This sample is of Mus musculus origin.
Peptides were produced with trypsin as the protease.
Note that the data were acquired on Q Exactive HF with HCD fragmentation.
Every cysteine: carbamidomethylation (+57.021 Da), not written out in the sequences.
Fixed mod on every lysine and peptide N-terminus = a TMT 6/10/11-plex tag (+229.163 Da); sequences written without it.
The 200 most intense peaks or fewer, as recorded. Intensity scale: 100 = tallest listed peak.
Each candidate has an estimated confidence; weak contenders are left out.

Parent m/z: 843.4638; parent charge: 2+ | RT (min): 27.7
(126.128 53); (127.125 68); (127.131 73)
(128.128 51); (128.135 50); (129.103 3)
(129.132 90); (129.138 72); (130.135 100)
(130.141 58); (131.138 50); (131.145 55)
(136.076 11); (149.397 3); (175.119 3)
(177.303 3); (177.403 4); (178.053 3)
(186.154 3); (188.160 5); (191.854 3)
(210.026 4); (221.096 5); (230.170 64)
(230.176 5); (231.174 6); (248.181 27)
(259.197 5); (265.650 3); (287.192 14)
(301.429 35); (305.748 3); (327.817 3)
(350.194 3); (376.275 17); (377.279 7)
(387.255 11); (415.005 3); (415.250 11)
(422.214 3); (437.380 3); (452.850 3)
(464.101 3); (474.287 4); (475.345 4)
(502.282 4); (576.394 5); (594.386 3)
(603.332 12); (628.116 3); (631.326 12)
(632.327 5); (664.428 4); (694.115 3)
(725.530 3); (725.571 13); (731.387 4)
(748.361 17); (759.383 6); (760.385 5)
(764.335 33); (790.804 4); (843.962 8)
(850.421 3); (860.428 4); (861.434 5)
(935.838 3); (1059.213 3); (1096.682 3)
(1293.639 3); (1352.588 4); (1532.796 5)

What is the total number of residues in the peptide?
11 residues in total.

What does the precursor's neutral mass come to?
Take the m/z, subtract 1.00728, multiply what remains by 2, and you get 1684.913 Da.

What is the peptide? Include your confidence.
GQSEQTYSTVK
Estimated confidence: confident

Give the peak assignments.
130.135 [reporter], 129.132 [reporter], 127.131 [reporter], 129.138 [reporter], 127.125 [reporter], 230.170 [intact tag], 130.141 [reporter], 131.145 [reporter], 126.128 [reporter], 128.128 [reporter], 131.138 [reporter], 128.135 [reporter], 376.275 [y1], 287.192 [b1], 631.326 [b4], 603.332 [a4], 136.076 [imm Y], 415.250 [b2], 387.255 [a2], 377.279 [y1 iso1], 231.174 [intact tag iso1], 759.383 [b5], 259.197 [a1], 632.327 [b4 iso1], 576.394 [y3], 760.385 [b5 iso1], 475.345 [y2], 474.287 [a3], 860.428 [b6], 502.282 [b3], 731.387 [a5]

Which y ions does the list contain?
y1, y2 and y3.

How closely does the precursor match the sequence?
The error is +5.5 ppm, given a calculated m/z of 843.4592.

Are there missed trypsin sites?
No, none.

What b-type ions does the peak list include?
b1, b2, b3, b4, b5 and b6.